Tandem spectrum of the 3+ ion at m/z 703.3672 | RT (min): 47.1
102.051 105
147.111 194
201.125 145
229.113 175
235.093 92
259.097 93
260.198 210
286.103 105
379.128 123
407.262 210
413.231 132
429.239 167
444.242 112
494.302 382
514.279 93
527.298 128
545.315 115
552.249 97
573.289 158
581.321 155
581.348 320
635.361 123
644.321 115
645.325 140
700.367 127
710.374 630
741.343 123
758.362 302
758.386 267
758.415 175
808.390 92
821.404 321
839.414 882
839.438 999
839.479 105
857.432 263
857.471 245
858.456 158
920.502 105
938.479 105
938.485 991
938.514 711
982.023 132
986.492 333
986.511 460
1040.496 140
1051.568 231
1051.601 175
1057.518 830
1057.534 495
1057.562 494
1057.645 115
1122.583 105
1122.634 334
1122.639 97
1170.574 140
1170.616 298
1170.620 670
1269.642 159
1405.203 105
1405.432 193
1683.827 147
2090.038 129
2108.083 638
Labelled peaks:
  938.485 y8
  839.414 y7
  1057.518 b10
  2108.083 p
  710.374 y6
  494.302 y4
  986.492 b9
  821.404 y7-H2O
  758.362 b7
  1170.616 b11
  857.432 b8
  1051.568 y9
  260.198 y2
  407.262 y3
  147.111 y1
  573.289 b5
  581.321 y5
  1683.827 b16-H2O
  1040.496 b10-NH3
  741.343 b7-NH3
  644.321 b6
  444.242 b4
  938.479 y17-NH3++
  1122.583 y10
Putative peptide: KSDLEANVEALVEESSFLK
Estimated confidence: 0.99
PTMs: none
Precursor mass error: +5.4 ppm
Share of listed intensity explained: 47%
Backbone bonds with an ion: 15 of 18
Organism: Mus musculus
Measured neutral mass: 2107.080 Da

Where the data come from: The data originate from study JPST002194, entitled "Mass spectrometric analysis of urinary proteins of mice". Organism: Mus musculus. Mouse urine incubated with iomeprol-immobilized magnetic beads; bound proteins eluted by heat or salt, digested and analysed by LC-MS/MS on a TripleTOF 5600. Experimental condition: material: urine. Digestion of the proteins employed trypsin. Data were collected on TripleTOF 5600.